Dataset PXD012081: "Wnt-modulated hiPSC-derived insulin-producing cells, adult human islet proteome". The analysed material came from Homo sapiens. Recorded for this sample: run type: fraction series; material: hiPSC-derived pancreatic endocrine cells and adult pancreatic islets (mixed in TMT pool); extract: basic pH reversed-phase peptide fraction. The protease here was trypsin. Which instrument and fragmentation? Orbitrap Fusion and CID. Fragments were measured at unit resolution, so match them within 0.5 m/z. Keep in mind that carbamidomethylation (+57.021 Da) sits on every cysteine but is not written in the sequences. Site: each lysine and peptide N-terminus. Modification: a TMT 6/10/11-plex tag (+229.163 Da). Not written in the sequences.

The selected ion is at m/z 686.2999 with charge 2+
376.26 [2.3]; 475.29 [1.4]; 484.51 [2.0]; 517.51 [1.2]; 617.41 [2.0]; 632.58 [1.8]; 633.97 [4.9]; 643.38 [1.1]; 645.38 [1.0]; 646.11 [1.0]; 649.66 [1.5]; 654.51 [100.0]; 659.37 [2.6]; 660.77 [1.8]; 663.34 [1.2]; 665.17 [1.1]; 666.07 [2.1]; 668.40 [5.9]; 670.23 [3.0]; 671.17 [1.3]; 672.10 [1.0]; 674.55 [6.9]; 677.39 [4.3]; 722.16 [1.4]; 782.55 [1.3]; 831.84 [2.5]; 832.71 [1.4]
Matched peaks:
ion	m/z
b4	674.55
precursor-H2O++	677.39
Possible peptides:
1. GEEENM[+15.9949]MMR: very low, 25%
2. GEEENMM[+15.9949]MR: very low, 20%
3. GEEENMMM[+15.9949]R: very low, 15%
4. anything else: low, 40%